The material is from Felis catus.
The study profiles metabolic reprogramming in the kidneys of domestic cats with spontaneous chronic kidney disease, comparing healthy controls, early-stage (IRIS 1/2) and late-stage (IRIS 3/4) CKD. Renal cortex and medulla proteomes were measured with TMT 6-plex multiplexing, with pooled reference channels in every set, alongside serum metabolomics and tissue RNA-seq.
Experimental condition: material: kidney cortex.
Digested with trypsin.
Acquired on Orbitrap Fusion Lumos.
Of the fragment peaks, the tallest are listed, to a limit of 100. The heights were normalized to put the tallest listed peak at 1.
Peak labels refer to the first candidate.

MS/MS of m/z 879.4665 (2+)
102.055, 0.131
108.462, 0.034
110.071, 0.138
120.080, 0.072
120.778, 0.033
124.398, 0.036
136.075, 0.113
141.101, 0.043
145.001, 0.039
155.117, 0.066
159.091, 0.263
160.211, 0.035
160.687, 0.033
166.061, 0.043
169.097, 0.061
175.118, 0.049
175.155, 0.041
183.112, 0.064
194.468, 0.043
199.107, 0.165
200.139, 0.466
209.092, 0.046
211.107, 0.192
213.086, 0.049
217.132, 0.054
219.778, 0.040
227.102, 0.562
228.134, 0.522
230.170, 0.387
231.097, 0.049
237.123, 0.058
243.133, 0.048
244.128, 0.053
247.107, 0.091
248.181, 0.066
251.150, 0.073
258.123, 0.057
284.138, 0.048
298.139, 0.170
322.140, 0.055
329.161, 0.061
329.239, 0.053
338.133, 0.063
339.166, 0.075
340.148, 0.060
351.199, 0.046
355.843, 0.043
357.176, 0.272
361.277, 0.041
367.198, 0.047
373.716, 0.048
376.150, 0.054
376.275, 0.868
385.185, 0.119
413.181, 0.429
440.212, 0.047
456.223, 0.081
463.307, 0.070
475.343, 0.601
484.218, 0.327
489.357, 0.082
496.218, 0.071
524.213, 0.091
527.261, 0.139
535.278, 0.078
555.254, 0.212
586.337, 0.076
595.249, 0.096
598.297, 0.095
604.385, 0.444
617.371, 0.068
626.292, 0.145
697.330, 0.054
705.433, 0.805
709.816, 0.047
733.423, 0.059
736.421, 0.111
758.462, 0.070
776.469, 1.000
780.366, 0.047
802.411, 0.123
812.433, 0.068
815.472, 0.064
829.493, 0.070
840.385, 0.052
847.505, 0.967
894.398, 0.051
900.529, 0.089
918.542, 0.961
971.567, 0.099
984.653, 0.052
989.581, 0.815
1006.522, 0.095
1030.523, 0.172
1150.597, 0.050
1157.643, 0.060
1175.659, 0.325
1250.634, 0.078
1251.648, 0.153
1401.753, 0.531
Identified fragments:
376.275,y1
475.343,y2
604.385,y3
705.433,y4
776.469,y5
847.505,y6
918.542,y7
989.581,y8
1175.659,y9
1401.753,y11
228.134,b2
357.176,b3
840.385,b7
758.462,y5-18
829.493,y6-18
900.529,y7-18
971.567,y8-18
1157.643,y9-18
211.107,b2-17
339.166,b3-18
340.148,b3-17
894.398,b8-17
200.139,a2
199.107,internal EP-28
209.092,internal EP-18
213.086,internal TE-18
227.102,internal EP
231.097,internal TE
243.133,internal LE
244.128,internal AAT
258.123,internal WA
329.161,internal WAA
413.181,internal PEW
484.218,internal PEWA
555.254,internal PEWAA
626.292,internal PEWAAA
102.055,imm E
159.091,imm W
230.170,whole tag
Suggested sequence: NLEPEWAAAATEVK(+229.16)
Conf.: 99%
PTMs: a TMT 6/10/11-plex tag on K14 | Chemical formula: C76[13C]4H125N18[15N]O25 | Theoretical neutral mass: 1756.9199 Da | Mass error: -0.8 ppm | Bond coverage: 11 of 13 | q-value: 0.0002 | Protein match: Protein disulfide-isomerase A6 (PDIA6, A0ABI7X3W3) | Residues: 195-208 | Taxon: Felis catus | Stretches of unproven order: N1-L2, P4-E5